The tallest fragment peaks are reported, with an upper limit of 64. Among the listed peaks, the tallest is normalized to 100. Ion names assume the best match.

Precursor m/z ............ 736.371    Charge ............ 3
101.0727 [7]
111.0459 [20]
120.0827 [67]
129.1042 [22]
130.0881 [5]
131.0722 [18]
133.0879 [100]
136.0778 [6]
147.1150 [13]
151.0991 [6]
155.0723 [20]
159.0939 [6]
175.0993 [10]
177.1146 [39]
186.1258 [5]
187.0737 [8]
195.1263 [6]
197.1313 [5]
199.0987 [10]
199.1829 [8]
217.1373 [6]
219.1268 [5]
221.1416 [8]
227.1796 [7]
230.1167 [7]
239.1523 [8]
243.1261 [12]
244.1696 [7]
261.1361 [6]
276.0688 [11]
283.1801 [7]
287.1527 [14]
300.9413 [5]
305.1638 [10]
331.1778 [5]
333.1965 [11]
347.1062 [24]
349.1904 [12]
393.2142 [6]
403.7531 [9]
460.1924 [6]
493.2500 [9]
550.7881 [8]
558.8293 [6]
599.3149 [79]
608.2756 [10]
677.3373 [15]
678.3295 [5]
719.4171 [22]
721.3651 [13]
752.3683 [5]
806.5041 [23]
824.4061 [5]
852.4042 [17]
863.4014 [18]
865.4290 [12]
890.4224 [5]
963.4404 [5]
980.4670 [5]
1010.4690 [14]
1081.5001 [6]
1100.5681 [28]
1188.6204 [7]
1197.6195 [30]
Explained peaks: 147.1150 is y1 +K | 333.1965 is y2 +W | 890.4224 is y6 | 1100.5681 is y8 +PL | 550.7881 is y8 2+ | 1197.6195 is y9 +P | 599.3149 is y9 2+ | 187.0737 is b2 +GE | 863.4014 is b8 | 1010.4690 is b9 +F | 129.1042 is y1-H2O | 130.0881 is y1-NH3 | 493.2500 is y7-H2O 2+ | 101.0727 is immonium Q | 120.0827 is immonium F | 159.0939 is immonium W
Candidate: GEFKGDTQFPPLNWQEWK, probability 0.90
Elemental formula: C104H143N25O29
Matched intensity: 36%
Precursor neutral mass: 2206.091 Da
Residues the ladder does not order: G1-E2, F3-Q8, P11-L12, N13-E16

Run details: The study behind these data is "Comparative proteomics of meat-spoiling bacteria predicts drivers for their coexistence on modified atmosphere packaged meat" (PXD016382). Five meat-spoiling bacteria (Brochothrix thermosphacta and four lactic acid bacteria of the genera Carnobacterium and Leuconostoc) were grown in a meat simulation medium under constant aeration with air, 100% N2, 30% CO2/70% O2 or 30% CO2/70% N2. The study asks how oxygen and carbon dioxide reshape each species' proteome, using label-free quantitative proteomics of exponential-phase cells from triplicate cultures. Conditions of this sample: material: bacterial cells; medium: meat simulation medium; time: exponential growth phase. The digest was prepared with trypsin. Instrument: Q Exactive HF-X, HCD.